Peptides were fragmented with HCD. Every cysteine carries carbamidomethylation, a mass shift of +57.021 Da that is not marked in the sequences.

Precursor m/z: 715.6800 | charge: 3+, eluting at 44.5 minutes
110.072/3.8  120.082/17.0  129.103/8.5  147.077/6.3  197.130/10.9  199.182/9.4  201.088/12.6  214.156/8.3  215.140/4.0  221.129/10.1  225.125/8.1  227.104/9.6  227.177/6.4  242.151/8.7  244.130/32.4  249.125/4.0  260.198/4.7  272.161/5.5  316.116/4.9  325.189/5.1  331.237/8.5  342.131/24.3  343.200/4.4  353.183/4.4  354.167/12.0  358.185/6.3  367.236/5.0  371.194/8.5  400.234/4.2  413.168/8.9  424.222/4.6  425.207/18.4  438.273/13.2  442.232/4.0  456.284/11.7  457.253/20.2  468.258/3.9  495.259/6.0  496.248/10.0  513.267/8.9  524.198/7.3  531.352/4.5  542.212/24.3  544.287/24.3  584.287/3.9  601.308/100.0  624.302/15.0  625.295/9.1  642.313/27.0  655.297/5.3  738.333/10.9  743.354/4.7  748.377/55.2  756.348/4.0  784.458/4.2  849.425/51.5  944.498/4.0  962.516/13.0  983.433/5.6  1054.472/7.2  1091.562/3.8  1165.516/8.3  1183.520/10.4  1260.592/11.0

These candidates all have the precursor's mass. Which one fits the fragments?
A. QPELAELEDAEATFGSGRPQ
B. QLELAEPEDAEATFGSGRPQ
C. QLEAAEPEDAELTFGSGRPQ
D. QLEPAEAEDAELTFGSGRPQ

Final answer: C, QLEAAEPEDAELTFGSGRPQ.

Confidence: 0.99
Ions assigned: imm F = 120.082, y1 = 147.077, internal LT-H2O = 197.130, internal EA = 201.088, a2 = 214.156, internal LT = 215.140, internal TF-CO = 221.129, b2-NH3 = 225.125, y2-NH3 = 227.104, b2 = 242.151, y2 = 244.130, internal TF = 249.125, internal EDA = 316.116, internal PED = 342.131, a3 = 343.200, b3-H2O = 353.183, b3-NH3 = 354.167, internal GSGR = 358.185, b3 = 371.194, y3 = 400.234, internal PEDA = 413.168, b4-H2O = 424.222, b4 = 442.232, y4 = 457.253, b5-H2O = 495.259, b5 = 513.267, internal PEDAE = 542.212, y5 = 544.287, y6-NH3 = 584.287, y6 = 601.308, b6-H2O = 624.302, b6 = 642.313, internal PEDAEL = 655.297, y14-H2O++ = 743.354, y7 = 748.377, y8 = 849.425, y9-H2O = 944.498, y9 = 962.516, b9 = 983.433, b10 = 1054.472, y10 = 1091.562, b11-H2O = 1165.516, b11 = 1183.520, y12-NH3 = 1260.592